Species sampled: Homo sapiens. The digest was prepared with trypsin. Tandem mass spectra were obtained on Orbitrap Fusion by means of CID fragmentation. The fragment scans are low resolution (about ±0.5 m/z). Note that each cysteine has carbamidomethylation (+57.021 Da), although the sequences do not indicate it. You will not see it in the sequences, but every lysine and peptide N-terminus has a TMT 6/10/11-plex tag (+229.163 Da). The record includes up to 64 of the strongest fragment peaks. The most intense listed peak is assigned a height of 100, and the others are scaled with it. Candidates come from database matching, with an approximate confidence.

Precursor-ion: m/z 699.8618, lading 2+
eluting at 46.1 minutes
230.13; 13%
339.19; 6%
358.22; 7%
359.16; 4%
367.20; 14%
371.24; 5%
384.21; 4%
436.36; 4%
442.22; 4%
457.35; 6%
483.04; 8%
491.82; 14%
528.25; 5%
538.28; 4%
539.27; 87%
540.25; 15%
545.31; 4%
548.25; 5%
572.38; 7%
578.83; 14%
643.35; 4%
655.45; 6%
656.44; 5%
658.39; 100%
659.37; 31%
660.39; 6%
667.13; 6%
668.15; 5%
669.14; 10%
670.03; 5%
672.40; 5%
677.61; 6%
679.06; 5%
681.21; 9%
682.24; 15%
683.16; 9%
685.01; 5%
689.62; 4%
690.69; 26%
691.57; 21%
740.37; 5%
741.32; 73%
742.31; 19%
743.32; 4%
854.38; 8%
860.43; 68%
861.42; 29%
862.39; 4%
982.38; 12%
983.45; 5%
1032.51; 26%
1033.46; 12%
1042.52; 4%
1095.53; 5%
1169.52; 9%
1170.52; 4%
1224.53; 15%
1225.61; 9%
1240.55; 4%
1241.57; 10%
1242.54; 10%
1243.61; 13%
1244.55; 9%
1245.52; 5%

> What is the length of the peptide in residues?
10 residues in total.

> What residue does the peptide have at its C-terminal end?
Residue: arginine (R).

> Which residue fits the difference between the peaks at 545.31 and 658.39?
The peaks are 113.08 apart, matching leucine or isoleucine (L/I) with residue mass 113.08.

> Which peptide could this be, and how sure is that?
1) HGDSDLQLER, probability 99%

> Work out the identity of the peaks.
545.31 [y4], 658.39 [y5], 860.43 [y7], 1032.51 [y9], 367.20 [b1], 539.27 [b3], 741.32 [b5], 854.38 [b6], 982.38 [b7], 491.82 [b7++], 1095.53 [b8], 1224.53 [b9], 528.25 [y4-NH3], 339.19 [a1], 690.69 [precursor-H2O++], 540.25 [b3 isotope], 659.37 [y5 isotope], 742.31 [b5 isotope], 861.42 [y7 isotope], 983.45 [b7 isotope], 1033.46 [y9 isotope], 1225.61 [b9 isotope]

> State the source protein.
Tubulin beta-4A chain (TUBB4A, P04350), residues 37 to 46; the same sequence is also encoded elsewhere (other genes: 3).

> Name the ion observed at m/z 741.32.
The peak at m/z 741.32 is b5: the first 5 residues (HGDSD), charge 1+.

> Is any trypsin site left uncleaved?
Zero missed sites.

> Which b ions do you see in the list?
b1, b3, b5, b6, b7, b8 and b9.